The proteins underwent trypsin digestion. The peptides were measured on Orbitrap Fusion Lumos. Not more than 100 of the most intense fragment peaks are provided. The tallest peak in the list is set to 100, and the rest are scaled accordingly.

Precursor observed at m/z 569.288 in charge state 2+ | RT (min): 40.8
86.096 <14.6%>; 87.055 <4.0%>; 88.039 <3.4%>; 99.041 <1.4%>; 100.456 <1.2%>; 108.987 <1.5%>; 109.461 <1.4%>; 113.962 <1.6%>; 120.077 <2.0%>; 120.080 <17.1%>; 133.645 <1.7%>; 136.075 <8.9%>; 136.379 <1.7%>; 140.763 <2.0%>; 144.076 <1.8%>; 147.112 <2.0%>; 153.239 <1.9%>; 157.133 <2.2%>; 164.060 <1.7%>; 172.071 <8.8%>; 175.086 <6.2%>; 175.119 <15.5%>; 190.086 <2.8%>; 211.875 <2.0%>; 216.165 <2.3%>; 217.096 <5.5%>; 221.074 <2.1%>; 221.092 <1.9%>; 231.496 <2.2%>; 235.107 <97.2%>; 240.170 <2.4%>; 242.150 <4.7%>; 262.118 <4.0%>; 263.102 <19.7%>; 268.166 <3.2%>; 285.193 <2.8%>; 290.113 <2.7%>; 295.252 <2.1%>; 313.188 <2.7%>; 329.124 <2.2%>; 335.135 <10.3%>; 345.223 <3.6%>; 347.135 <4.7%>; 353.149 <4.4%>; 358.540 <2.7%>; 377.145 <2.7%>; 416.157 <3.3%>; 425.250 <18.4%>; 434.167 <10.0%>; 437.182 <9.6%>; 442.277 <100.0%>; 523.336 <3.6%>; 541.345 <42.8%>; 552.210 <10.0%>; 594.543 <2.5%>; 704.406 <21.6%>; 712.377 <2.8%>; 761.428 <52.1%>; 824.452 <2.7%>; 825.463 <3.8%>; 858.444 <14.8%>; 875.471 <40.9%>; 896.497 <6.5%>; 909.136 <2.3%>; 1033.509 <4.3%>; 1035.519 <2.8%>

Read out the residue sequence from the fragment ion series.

Taking the precursor at m/z 569.288 with its charge of 2+, we get a neutral mass of 1136.561 Da.

y ions: C-terminus first, starting mass water plus a proton (19.018):
y1 175.119: +156.101 = R
y3 345.223: +170.104 = a gap (could be A + V, or G + L/I, in either order)
y4 442.277: +97.054 = P
y5 541.345: +99.068 = V
y6 704.406: +163.061 = Y
y7 761.428: +57.022 = G
y8 875.471: +114.043 = N
Subtract the last y ion from the whole peptide (MH+): 262.10 = a gap (could be D + F, or M + M, in either order)

b series, read from the N-terminus, beginning at a proton (1.007):
b2 263.102: +262.095 = a gap (could be D + F, or M + M, in either order)
b3 377.145: +114.043 = N
b4 434.167: +57.022 = G

Result: <gap 262.095>NGYVP<gap 170.104>R, incomplete where a mass is shown.

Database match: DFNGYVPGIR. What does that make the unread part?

DF accounts for the 262.095 gap (calc. 262.095).
GI accounts for the 170.104 gap (calc. 170.106).
Peptide mass: 1136.561 Da (calculated).

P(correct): 99%
Ions assigned: 86.096 imm. L/I | 87.055 imm. N | 88.039 a1 | 120.080 imm. F | 136.075 imm. Y | 144.076 internal-NG-CO | 172.071 internal-NG | 175.119 y1 | 221.092 internal-GY | 235.107 a2 | 262.118 internal-FN | 263.102 b2 | 268.166 internal-PGI | 335.135 internal-NGY | 345.223 y3 | 377.145 b3 | 416.157 b4-H2O | 425.250 y4-NH3 | 434.167 b4 | 442.277 y4 | 541.345 y5 | 704.406 y6 | 761.428 y7 | 858.444 y8-NH3 | 875.471 y8